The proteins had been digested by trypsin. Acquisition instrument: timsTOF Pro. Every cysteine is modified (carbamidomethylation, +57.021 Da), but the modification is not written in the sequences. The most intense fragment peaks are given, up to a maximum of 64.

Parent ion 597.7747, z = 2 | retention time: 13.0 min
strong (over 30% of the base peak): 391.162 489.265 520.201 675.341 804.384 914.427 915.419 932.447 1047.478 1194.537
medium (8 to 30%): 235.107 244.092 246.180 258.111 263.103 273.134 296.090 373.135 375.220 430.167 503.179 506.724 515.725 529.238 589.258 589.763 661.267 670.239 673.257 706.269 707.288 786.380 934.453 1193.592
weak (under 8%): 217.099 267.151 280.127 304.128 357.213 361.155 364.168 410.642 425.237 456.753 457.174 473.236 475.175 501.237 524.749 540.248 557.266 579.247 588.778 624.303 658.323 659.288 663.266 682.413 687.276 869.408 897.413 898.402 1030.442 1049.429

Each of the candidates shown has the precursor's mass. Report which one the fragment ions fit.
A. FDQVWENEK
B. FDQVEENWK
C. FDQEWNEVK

The answer is C, FDQEWNEVK.

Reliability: confident
Fragment assignments:
y5 675.341
y6 804.384
precursor 1194.537
y7 932.447
y4 489.265
y7-H2O 914.427
y8 1047.478
y7-NH3 915.419
b3 391.162
b4 520.201
a2 235.107
internal-EWN 430.167
precursor-NH3^2 13C 589.763
precursor-NH3^2 589.258
y8-NH3^2 515.725
b5 706.269
y2 246.180
internal-DQE 373.135
internal-WNEV 529.238
y6-H2O 786.380
b4-NH3 503.179
internal-DQ 244.092
b2 263.103
y3 375.220
y3-H2O 357.213
b8-H2O 1030.442
y5-NH3 658.323
precursor-H2O^2 588.778